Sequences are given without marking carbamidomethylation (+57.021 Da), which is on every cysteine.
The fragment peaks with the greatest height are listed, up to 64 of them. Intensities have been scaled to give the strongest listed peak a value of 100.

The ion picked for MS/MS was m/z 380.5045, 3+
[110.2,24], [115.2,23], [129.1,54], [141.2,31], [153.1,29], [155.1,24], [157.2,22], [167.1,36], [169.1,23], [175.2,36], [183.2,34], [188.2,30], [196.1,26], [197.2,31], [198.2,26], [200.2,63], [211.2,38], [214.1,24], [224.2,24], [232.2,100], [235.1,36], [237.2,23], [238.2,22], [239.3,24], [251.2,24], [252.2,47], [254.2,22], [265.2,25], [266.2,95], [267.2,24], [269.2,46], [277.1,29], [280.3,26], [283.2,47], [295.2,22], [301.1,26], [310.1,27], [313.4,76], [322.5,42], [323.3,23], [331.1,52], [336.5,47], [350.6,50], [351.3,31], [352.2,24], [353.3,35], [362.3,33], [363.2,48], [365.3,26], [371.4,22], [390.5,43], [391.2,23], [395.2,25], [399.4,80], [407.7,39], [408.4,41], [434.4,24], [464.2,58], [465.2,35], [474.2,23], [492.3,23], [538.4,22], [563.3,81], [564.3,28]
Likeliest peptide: NLNHVS(ph)YGR (prob. 0.99)
Theoretical neutral mass: 1138.4921 Da | Error: -0.4 ppm | Bonds covered: 4 of 8 | Neutral mass: 1138.492 Da
Ion assignments: y1 (175.2), y2 (232.2), y3 (395.2), y5^2 (331.1), y1-H2O (157.2), y2-H2O (214.1), b8-H3PO4^2 (434.4), a2 (200.2), H immonium (110.2)

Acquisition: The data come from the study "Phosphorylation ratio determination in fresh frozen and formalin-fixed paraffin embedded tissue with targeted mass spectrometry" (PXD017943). The sample was taken from Homo sapiens. Recorded for this sample: material: fresh frozen brain tissue; clinical group: normal brain. Spectrometer: Orbitrap Fusion Lumos. Fragment masses are of low resolution, good to about 0.5 m/z.